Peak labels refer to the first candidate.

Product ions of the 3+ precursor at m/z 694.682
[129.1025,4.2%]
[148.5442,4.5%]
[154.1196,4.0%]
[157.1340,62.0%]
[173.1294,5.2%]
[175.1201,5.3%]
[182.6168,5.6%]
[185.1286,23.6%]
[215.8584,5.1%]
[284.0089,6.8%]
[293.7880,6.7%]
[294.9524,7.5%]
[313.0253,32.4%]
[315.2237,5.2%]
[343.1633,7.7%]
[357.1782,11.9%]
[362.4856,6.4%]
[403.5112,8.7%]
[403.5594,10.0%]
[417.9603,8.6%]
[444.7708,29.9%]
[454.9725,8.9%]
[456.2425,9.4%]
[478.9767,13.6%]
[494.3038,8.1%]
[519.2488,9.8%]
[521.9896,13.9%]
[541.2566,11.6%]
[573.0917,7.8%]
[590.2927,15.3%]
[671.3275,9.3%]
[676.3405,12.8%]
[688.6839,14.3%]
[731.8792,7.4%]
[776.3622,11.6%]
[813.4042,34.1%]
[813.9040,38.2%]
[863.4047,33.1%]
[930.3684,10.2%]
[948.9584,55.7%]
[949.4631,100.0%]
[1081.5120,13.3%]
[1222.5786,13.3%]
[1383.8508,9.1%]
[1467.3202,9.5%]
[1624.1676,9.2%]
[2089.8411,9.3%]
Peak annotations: [(175.1201, "y1 +R"), (519.2488, "y5"), (590.2927, "y6 +A"), (776.3622, "y8 +GE"), (1222.5786, "y12"), (813.4042, "y15^2 +FQK"), (948.9584, "y18^2 +GDV"), (185.1286, "b2 +AI"), (357.1782, "b4 +GD"), (456.2425, "b5 +V"), (157.1340, "a2"), (688.6839, "parent-NH3^3"), (813.9040, "y15^2+i"), (949.4631, "y18^2+i")]
Proposed peptides:
1) AIGDVFQKPYVSGEADAASR picked at isotope +1	90%
Matched intensity: 54% | Stretches of unproven order: A1-I2, G3-D4, F6-K8, P9-S12, G13-E14, D16-S19

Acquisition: The sample under study is from Homo sapiens. The peptides result from digestion with trypsin. Ion dissociation was performed by HCD.